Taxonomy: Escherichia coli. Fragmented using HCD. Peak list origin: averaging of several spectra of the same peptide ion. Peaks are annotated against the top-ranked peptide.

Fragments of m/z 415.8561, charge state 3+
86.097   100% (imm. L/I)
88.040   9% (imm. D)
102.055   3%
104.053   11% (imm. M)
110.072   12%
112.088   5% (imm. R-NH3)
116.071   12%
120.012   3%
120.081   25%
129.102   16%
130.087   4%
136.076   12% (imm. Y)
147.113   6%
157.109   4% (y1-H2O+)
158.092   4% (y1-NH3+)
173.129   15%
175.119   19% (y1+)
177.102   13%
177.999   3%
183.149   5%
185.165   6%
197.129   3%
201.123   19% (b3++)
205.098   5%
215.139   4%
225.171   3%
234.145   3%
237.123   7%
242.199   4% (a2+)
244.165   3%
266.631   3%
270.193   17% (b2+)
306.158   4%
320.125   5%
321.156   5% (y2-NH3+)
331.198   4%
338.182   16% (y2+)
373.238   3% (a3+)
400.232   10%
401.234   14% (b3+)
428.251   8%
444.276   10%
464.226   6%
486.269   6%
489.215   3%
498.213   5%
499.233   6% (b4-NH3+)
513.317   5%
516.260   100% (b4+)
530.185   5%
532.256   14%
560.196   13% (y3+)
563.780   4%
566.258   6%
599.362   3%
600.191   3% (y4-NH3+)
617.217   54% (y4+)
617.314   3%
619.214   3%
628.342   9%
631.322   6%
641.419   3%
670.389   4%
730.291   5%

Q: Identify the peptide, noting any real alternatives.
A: RLMDLGC(+119.00)YR
ID confidence: near certain

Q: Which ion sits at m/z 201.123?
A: The identity of the m/z 201.123 peak is b3++: the first 3 residues (RLM), charge 2+.

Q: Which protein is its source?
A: Small ribosomal subunit protein uS13 (rpsM, P0A7S9), residues 79 to 87.

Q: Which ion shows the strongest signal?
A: The ion b4+ accounts for m/z 516.260: the first 4 residues (RLMD), charge 1+.